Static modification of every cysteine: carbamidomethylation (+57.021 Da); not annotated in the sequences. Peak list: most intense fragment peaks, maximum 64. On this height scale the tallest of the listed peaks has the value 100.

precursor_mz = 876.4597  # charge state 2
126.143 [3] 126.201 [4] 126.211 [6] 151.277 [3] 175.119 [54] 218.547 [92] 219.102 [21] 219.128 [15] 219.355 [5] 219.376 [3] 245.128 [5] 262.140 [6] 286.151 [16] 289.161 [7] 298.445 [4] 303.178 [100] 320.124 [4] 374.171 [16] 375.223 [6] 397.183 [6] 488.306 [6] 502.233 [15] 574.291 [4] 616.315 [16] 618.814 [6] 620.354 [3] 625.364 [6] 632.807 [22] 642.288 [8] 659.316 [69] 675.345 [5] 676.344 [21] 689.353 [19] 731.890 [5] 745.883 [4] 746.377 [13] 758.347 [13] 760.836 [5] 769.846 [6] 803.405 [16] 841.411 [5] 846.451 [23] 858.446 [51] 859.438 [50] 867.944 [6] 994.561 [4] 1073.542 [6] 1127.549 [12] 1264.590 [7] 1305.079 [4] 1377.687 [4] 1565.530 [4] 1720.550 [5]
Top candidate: IRDSNGDIQQHLIDK (0.90)
Modified residues: none
Elemental formula: C73H122N24O26
Monoisotopic mass: 1750.8962 Da
Matched intensity: 17%
Backbone bonds with an ion: 6 of 14
From protein: Calcium-transporting ATPase (PMCA, Q59DP9)
Protein positions: 736-750
Taxon: Drosophila melanogaster
Residues whose order the peaks leave open: I1-D7, I8-Q10
Peak assignments: 262.140 = y2; 375.223 = y3; 488.306 = y4; 625.364 = y5; 632.807 = b11 2+; 675.345 = y12-H2O 2+; 689.353 = b12 2+; 745.883 = b13 2+; 758.347 = b7; 803.405 = b14 2+; 867.944 = precursor-NH3 2+; 994.561 = y8; 1127.549 = b10; 1264.590 = b11; 1377.687 = b12

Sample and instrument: The material is from Drosophila melanogaster. Experimental condition: material: flight muscle. Digestion was done with trypsin. MS/MS on Q Exactive HF, fragmentation by HCD.